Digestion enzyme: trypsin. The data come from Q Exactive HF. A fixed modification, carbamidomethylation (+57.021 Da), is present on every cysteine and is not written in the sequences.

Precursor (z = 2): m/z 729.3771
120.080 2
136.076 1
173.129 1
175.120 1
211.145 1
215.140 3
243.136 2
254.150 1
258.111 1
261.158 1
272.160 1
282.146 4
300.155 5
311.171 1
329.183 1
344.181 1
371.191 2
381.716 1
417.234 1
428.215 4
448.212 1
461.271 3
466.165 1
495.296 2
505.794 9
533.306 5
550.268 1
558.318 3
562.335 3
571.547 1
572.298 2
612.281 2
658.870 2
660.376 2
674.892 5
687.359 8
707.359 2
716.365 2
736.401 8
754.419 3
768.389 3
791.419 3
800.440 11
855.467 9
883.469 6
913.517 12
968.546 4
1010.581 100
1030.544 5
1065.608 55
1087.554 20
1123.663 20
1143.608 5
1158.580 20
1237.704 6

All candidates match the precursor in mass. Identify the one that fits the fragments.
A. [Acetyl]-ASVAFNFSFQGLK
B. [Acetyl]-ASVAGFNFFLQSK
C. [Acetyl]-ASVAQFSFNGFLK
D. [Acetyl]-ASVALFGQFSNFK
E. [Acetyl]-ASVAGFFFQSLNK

E, which is [Acetyl]-ASVAGFFFQSLNK. Tally of matched b and y ions: 4 for A, 7 for B, 4 for C, 4 for D and 10 for E.

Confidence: 99%
Matched peaks:
m/z 261.158: y2 +NK
m/z 461.271: y4 +SL
m/z 736.401: y6 +FQ
m/z 883.469: y7 +F
m/z 1030.544: y8 +F
m/z 1087.554: y9 +G
m/z 1158.580: y10 +A
m/z 300.155: b3 +[Acetyl]-ASV
m/z 371.191: b4 +A
m/z 428.215: b5 +G
m/z 572.298: y5-NH3
m/z 282.146: b3-H2O
m/z 272.160: a3
m/z 311.171: int QSL-H2O
m/z 329.183: int QSL
m/z 120.080: immonium F